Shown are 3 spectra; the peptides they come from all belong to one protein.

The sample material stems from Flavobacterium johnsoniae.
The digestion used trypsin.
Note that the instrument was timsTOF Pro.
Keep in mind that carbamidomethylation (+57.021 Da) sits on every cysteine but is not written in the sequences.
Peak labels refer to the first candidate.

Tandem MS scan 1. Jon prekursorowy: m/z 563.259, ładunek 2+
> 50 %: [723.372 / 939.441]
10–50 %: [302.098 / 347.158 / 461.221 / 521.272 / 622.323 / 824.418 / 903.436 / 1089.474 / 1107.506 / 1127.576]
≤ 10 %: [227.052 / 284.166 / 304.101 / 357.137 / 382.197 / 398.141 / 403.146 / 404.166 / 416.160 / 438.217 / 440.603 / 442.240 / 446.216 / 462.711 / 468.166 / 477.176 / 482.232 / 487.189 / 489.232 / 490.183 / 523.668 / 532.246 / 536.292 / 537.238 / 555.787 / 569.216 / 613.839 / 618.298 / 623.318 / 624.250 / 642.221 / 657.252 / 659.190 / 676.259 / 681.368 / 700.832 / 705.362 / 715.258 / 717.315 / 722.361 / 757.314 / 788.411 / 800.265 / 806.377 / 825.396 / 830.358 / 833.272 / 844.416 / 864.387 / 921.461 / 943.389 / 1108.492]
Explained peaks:
ion	m/z
y5	521.272
y6 +T	622.323
y7 +T	723.372
y8 +T	824.418
y9 +D	939.441
b3 +GED	302.098
b4 +T	403.146
y7-H2O	705.362
y9-H2O 2+	461.221
Leading candidate: GEDTTTSMGVK
Chance of being right: 0.99
Also possible: none found

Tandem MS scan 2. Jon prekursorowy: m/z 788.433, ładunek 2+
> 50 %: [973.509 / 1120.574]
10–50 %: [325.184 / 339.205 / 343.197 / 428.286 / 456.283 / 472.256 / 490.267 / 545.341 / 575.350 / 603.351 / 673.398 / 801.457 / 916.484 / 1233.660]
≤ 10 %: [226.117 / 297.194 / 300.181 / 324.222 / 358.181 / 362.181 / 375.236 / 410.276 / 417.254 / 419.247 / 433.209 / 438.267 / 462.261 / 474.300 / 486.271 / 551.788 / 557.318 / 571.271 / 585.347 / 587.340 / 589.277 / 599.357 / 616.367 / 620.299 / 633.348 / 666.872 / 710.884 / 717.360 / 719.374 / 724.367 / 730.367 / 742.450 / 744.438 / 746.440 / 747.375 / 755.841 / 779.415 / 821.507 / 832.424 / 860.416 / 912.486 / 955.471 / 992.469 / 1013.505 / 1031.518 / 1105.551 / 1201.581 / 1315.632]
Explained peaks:
ion	m/z
y3 +LSR	375.236
y4 +V	474.300
y5 +A	545.341
y7 +GA	673.398
y8 +A	744.438
y9 +G	801.457
y10 +D	916.484
y11 +G	973.509
y12 +F	1120.574
y13 +I	1233.660
y14 2+ +V	666.872
b4	343.197
b5 +I	456.283
b6 +F	603.351
b9 +GDG	832.424
b12 +AGA	1031.518
y6-NH3	599.357
y12-H2O 2+	551.788
b3-H2O	226.117
b4-H2O	325.184
b5-H2O	438.267
b6-H2O	585.347
b12-H2O	1013.505
a5	428.286
prec-H2O 2+	779.415
int. IFGD	433.209
Leading candidate: GVSVIFGDGAGAAVLSR
Chance of being right: 0.99
Also possible: none found

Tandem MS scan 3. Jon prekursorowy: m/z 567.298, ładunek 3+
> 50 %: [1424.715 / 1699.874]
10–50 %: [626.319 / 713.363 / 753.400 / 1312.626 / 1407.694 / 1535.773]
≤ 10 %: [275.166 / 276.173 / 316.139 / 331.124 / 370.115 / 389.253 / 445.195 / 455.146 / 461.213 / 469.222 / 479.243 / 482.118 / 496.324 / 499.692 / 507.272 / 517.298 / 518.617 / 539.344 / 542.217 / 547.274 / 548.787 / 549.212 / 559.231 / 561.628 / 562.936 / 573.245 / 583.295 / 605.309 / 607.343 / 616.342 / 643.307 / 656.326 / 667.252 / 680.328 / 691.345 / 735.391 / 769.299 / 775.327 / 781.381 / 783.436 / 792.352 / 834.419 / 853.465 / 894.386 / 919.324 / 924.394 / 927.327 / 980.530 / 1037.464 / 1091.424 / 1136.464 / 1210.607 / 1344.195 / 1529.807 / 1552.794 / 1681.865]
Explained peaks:
ion	m/z
y2 +QK	275.166
y5 +NNI	616.342
y6 +H	753.400
y8 +QV	980.530
y11 2+ +TDD	656.326
y12 +L	1424.715
y13 +K	1552.794
b2 +FK	276.173
b3 +L	389.253
b11	1312.626
b12 2+ +I	713.363
b12-H2O	1407.694
b13-H2O	1535.773
prec-NH3 3+	561.628
prec	1699.874
int. LTDD	445.195
Leading candidate: FKLTDDQVHNNIQK
Chance of being right: 0.99
Also possible: none found

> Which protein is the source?
Beta-ketoacyl-[acyl-carrier-protein] synthase III (fabH, A0A1M5KWA8).

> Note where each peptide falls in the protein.
GEDTTTSMGVK (49-59), GVSVIFGDGAGAAVLSR (156-172), FKLTDDQVHNNIQK (276-289).

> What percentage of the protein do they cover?
42/335 residues (13%).